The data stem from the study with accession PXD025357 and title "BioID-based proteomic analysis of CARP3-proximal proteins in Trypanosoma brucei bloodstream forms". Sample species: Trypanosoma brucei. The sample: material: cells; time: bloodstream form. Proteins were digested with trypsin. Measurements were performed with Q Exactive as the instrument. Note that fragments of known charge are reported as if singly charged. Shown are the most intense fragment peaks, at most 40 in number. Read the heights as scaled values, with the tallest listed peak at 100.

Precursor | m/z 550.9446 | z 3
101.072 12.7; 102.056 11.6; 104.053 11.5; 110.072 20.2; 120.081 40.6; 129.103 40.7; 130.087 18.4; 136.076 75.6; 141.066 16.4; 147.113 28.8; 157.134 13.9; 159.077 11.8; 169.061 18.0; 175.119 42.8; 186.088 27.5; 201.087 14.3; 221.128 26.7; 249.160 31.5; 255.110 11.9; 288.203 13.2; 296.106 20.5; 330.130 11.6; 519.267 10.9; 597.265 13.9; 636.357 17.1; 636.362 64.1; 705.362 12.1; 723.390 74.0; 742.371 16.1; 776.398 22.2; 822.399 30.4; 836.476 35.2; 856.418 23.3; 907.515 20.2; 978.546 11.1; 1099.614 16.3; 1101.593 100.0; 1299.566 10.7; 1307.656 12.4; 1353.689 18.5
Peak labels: 102.056: immonium E, 110.072: immonium H, 169.061: b(2)-NH3, 175.119: y(1), 186.088: b(2), 255.110: b(3)-H2O, 330.130: int. AEE, 636.357: y(5), 723.390: y(6), 836.476: y(7), 907.515: y(8), 978.546: y(9)
Assignment: ANSAAEEAALSPLNHR
Confidence in the match: almost certain
Formula: C68H111N23O25; Mass error: -0.1 ppm; Share of listed intensity explained: 29%; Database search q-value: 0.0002; From protein: Palmitoyltransferase (Tb11.02.4090, Q385E7); Residues: 130-145; Taxon: Trypanosoma brucei; Measured neutral mass: 1649.812 Da